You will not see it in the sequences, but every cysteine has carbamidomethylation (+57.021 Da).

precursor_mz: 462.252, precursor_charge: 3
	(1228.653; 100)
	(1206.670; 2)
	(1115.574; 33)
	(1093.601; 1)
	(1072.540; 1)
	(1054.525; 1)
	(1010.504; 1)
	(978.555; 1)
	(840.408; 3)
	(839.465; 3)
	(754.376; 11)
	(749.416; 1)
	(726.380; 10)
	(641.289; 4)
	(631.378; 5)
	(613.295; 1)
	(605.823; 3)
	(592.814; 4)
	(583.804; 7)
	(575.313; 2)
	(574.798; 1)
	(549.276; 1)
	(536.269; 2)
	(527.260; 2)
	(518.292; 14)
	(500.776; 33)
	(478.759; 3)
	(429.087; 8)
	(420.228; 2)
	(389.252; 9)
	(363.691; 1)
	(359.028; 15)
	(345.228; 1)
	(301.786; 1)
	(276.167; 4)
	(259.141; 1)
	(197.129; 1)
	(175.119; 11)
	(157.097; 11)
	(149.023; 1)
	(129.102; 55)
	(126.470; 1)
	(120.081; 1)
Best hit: GVLDSFLIEITR and a sodium ion in place of a proton (+21.982 Da), position not fixed by the fragments
Reliability: highly likely, 90%
Could also be: none
Organism: Sordaria macrospora
Identified fragments:
ion	m/z
imm F	120.081
a_2	129.102
b_2	157.097
y_1	175.119
y_2-NH3	259.141
y_2	276.167
y_3	389.252
y_4	518.292
y_9-H2O²⁺	549.276
y_10-H2O²⁺	605.823
a_6	613.295
y_5	631.378
b_6	641.289
a_7	726.380
b_7	754.376
y_8	978.555
y_9	1115.574
y_10	1228.653

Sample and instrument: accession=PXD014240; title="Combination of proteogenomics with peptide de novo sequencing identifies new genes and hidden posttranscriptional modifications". Material from Sordaria macrospora was analysed. For digestion, trypsin was used.